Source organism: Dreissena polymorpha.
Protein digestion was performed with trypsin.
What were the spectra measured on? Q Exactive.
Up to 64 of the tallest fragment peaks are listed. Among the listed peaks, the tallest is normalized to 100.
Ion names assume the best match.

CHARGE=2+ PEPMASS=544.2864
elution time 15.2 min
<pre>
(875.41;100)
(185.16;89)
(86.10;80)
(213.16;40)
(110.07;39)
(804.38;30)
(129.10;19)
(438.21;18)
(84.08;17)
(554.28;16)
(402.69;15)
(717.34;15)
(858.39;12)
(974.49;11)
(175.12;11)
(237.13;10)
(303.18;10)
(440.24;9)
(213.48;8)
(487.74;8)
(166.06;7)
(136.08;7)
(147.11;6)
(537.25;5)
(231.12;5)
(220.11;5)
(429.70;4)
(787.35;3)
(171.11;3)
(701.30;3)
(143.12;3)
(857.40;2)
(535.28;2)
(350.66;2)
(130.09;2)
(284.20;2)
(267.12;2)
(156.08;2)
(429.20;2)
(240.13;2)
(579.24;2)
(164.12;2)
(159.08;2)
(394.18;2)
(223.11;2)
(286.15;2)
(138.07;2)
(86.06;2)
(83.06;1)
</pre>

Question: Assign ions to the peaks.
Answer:
y1+: 175.12
y2+: 303.18
y3+: 440.24
y4+: 554.28
y5+: 717.34
y6+: 804.38
y6++: 402.69
y7+: 875.41
y7++: 438.21
y8+: 974.49
y8++: 487.74
b2+: 213.16
b3+: 284.20
y2-NH3+: 286.15
y4-NH3+: 537.25
y5-NH3++: 350.66
y6-NH3+: 787.35
y6-NH3++: 394.18
y7-H2O+: 857.40
y7-NH3+: 858.39
y7-H2O++: 429.20
a2+: 185.16
p-H2O++: 535.28
int VA-CO: 143.12
int AS: 159.08
int VA: 171.11
imm L/I: 86.10
imm H: 110.07
imm Y: 136.08

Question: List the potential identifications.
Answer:
#1 IVASYNHQR (secure, 99%)